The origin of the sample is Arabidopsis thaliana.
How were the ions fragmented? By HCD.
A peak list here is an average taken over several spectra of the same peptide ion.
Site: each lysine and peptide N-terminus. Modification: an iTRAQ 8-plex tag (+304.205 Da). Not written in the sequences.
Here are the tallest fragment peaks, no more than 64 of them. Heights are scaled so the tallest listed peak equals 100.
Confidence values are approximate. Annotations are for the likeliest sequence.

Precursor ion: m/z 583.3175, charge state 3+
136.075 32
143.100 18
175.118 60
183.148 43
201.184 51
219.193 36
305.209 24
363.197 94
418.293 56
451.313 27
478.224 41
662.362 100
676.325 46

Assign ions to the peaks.
y1 +R at 175.118, y3 +ST at 363.197, y4 +D at 478.224, y6 +PT at 676.325, b1 +I at 418.293, b3 +ED at 662.362, whole tag at 305.209

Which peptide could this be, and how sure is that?
IEDVTPIPTDSTR
Match probability: 99%

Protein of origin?
Small ribosomal subunit protein uS11z (RPS14A, Q9SIH0), residues 128 to 140; number of other genes with the same peptide: 2.

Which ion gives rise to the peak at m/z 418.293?
For m/z 418.293, the assignment is b1: the first residue (I), charge 1+.

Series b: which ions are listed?
b1 and b3.